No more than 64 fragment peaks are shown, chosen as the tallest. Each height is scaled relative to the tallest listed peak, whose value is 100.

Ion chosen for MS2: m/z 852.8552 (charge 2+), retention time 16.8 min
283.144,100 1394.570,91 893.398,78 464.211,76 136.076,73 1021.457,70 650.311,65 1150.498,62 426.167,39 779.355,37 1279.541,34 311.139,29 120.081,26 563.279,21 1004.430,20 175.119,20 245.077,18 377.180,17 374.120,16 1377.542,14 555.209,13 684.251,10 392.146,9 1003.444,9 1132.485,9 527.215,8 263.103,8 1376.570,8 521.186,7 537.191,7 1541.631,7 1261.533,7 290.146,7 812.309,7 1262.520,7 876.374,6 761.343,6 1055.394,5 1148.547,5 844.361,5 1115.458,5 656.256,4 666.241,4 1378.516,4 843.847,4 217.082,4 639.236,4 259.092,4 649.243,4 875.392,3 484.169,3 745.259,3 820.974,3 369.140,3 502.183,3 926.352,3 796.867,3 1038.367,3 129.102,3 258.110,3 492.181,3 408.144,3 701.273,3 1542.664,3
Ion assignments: 120.081 -> immonium F, 136.076 -> immonium Y, 175.119 -> y1, 217.082 -> internal ES, 245.077 -> internal DE, 258.110 -> internal EQ, 259.092 -> internal EE, 263.103 -> internal FD, 283.144 -> a2, 290.146 -> y2, 311.139 -> b2, 374.120 -> internal DEE, 377.180 -> y3, 392.146 -> internal FDE, 426.167 -> b3, 464.211 -> y4, 502.183 -> internal DEEQ, 521.186 -> internal FDEE, 527.215 -> a4, 555.209 -> b4, 563.279 -> y5, 650.311 -> y6, 656.256 -> a5, 666.241 -> b5-18, 684.251 -> b5, 761.343 -> y7-18, 779.355 -> y7, 812.309 -> b6, 843.847 -> p-18(2+), 875.392 -> y8-18, 876.374 -> y8-17, 893.398 -> y8, 926.352 -> b7, 1003.444 -> y9-18, 1004.430 -> y9-17, 1021.457 -> y9, 1038.367 -> b8-17, 1055.394 -> b8, 1132.485 -> y10-18, 1150.498 -> y10, 1261.533 -> y11-18, 1262.520 -> y11-17, 1279.541 -> y11, 1376.570 -> y12-18, 1377.542 -> y12-17, 1394.570 -> y12, 1541.631 -> y13
Plausible peptides:
1. YFDEEQNESVSSDR (0.99)
Elemental formula: C70H101N19O31
Theoretical neutral mass: 1703.6911 Da
Backbone bonds with an ion: 13 of 13
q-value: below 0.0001
Species: Methanococcus maripaludis
Residues whose order the peaks leave open: none

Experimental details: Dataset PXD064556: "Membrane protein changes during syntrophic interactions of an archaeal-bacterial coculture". Organisms in this study: Nitratidesulfovibrio vulgaris str. Hildenborough and Methanococcus maripaludis S2. Digestion was done with trypsin. Which instrument and fragmentation? Orbitrap Exploris 480 and HCD.